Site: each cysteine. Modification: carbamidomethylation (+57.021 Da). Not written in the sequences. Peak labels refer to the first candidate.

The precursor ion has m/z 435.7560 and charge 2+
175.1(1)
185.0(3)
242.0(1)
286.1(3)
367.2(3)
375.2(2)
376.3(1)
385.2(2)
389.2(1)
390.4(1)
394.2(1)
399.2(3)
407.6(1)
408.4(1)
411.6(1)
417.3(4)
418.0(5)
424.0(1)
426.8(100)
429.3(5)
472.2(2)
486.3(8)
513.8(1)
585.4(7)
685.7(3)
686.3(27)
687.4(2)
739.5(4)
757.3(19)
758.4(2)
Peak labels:
- 175.1: y1 +R
- 686.3: y6
- 757.3: y7 +A
- 185.0: b2 +LA
- 739.5: y7-H2O
- 426.8: prec-H2O²⁺
- 687.4: y6 isotope
- 758.4: y7 isotope
Rank 1: LASLTPP[Oxidation]R [50%]; LASLTP[Oxidation]PR [50%]
The peaks do not settle the modification site.

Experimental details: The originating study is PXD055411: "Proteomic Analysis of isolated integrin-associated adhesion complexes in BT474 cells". The sample was obtained from Homo sapiens. Recorded for this sample: strain: BT474; material: isolated integrin-associated adhesion complexes. The spectra were recorded on LTQ FT. Fragment tolerance: 0.5 m/z.